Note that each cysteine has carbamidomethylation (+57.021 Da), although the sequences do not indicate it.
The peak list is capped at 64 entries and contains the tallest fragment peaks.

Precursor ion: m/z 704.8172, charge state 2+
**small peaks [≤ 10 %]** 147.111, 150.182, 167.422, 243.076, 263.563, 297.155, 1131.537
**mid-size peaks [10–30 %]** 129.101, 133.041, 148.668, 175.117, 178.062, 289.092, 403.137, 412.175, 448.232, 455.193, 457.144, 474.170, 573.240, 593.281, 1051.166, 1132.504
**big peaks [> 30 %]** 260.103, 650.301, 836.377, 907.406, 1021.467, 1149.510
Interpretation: VCQNAWGSETTR, probability 99%
Monoisotopic mass: 1407.6201 Da; Intensity explained: 71%; Bonds covered: 7 of 11; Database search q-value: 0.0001; Residues the ladder does not order: V1-C2, S8-T11
Assignments:
650.301,y6
836.377,y7
907.406,y8
1149.510,y10
1021.467,y9
260.103,b2
593.281,y5
289.092,int(CQ)
474.170,int(CQNA)
573.240,b5
133.041,Imm-C(cam)
175.117,y1

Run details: Species sampled: Arabidopsis thaliana. Digested with trypsin. Spectra from Orbitrap Exploris 480, fragmentation method HCD.